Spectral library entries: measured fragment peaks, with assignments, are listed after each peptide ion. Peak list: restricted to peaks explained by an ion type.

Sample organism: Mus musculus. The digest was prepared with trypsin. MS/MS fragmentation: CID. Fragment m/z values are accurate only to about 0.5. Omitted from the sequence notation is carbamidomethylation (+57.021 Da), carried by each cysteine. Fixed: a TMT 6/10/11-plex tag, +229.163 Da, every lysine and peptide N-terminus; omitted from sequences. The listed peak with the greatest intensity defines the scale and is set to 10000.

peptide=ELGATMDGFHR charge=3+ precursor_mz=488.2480
258.74,1015 [y4++]|381.74,1373 [y6++]
432.29,1259 [y7++]|459.07,626 [y3]
467.52,1614 [y8++]|482.27,10000 [prec-H2O+++]
516.17,1451 [y4]|529.23,812 [b3]
600.19,2296 [b4]|631.07,2927 [y5]
632.03,846 [y5 M+1]|644.83,1344 [b10++]
701.21,2292 [b5]|762.09,974 [y6]
Confidence: 0.99

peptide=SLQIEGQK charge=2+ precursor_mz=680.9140
317.20,1372 [b1]|376.31,4441 [y1]
377.39,1059 [y1 M+1]|430.28,2236 [b2]
558.28,5127 [b3]|561.30,7998 [y3]
654.34,1017 [b4-NH3]|671.66,10000 [prec-H2O++]
690.25,5220 [y4]|800.42,7217 [b5]
803.36,3765 [y5]|931.49,3086 [y6]
1044.55,2003 [y7]
Confidence: 0.99